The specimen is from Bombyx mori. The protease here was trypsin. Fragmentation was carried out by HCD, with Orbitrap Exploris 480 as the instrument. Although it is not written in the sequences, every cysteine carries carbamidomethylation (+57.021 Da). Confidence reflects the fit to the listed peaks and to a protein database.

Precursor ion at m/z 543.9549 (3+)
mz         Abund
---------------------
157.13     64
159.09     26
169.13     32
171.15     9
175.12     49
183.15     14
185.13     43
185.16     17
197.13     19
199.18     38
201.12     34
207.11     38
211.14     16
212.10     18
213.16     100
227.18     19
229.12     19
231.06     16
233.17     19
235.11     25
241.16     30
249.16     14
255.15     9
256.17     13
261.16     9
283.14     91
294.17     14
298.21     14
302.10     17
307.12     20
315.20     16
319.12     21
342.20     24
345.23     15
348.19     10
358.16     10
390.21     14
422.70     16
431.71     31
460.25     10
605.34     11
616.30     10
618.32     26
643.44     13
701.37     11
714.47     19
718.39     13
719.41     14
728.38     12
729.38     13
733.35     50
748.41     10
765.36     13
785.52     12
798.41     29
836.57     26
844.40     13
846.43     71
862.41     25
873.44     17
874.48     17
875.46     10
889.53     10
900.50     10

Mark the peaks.
  175.12 y1 +R
  345.23 y3 +AV
  460.25 y4 +D
  765.36 y7 +GTM[+15.9949]
  862.41 y8 +P
  431.71 y8²⁺
  185.13 b2 +AI
  298.21 b3 +L
  701.37 y7-CH4SO
  798.41 y8-CH4SO
  844.40 y8-H2O
  422.70 y8-H2O²⁺
  157.13 a2
  342.20 internal LLD
  358.16 internal DLE

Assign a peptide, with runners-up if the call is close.
AILLDLEPGTM[+15.9949]DAVR (high)

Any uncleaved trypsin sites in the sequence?
Count: 0.